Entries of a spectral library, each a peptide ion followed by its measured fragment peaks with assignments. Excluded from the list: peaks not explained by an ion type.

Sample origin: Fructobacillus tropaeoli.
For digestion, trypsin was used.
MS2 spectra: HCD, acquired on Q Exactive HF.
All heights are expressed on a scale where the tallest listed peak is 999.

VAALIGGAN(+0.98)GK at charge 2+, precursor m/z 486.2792
72.081 999 Imm-V
84.081 102 Imm-K-NH3
86.097 721 Imm-L/I
101.071 51 GA-CO internal
129.066 29 GA internal
129.102 104 y1-H2O
130.086 42 y1-NH3
143.081 19 AA internal
143.118 258 a2
147.113 113 y1
157.134 99 AL-CO internal
171.113 434 b2
185.128 59 AL internal
186.088 19 GGA internal
186.124 46 y2-H2O
199.180 37 LI-CO internal
204.134 241 y2
227.175 19 LI internal
242.149 388 b3
256.166 73 AAL internal
284.195 19 LIG internal
299.172 28 IGGA internal
301.113 18 GGAN(+0.98) internal
301.152 22 y3-H2O
319.161 153 y3
327.239 73 a4
355.233 79 b4
390.195 48 y4
447.217 66 y5
504.242 279 y6
617.323 170 y7
730.404 41 y8
801.448 36 y9
How sure: confident

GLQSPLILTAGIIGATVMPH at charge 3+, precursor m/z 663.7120
70.066 56 Imm-P
72.081 67 Imm-V
74.061 41 Imm-T
84.045 59 Imm-Q-NH3
86.097 999 Imm-L/I
101.071 152 Imm-Q
104.053 17 Imm-M
110.072 33 Imm-H
143.118 176 a2
156.077 179 y1
171.113 124 b2
173.092 21 TA internal
183.149 21 PL-CO internal
198.088 21 QS-H2O internal
211.145 38 PL internal
212.103 16 TAG-H2O internal
216.098 21 QS internal
230.114 26 TAG internal
235.119 134 y2-H2O
242.150 25 LQ internal
253.129 427 y2
298.176 31 SPL internal
299.172 56 b3
311.172 23 LQS-H2O internal
324.227 44 PLI internal
329.182 21 LQS internal
343.198 19 LTAG internal
384.171 74 y3
386.202 31 b4
411.258 17 SPLI internal
483.239 14 y4
584.279 15 y5
655.321 18 y6
709.425 14 b7
712.353 48 y7
How sure: confident

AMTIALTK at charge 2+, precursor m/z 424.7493
74.061 77 Imm-T
84.081 169 Imm-K-NH3
86.097 771 Imm-L/I
104.053 277 Imm-M
129.103 176 y1-H2O
130.086 124 y1-NH3
147.113 179 y1
157.133 28 IA-CO internal
175.090 999 a2
185.128 85 IA internal
187.144 223 TI-CO internal
197.128 57 TI-H2O internal
203.085 240 b2
205.100 31 MT-CO internal
215.139 225 TI internal
230.149 92 y2-H2O
233.095 35 MT internal
248.160 392 y2
268.165 51 TIA-H2O internal
286.124 58 b3-H2O
286.176 393 TIA internal
298.211 23 IAL internal
304.132 45 b3
343.235 18 y3-H2O
361.244 176 y3
380.226 27 y7-H2O^2+
399.205 31 b4-H2O
399.260 62 TIAL internal
414.270 33 y4-H2O
432.281 390 y4
545.364 143 y5
628.402 28 y6-H2O
646.414 364 y6
759.437 37 y7-H2O
How sure: confident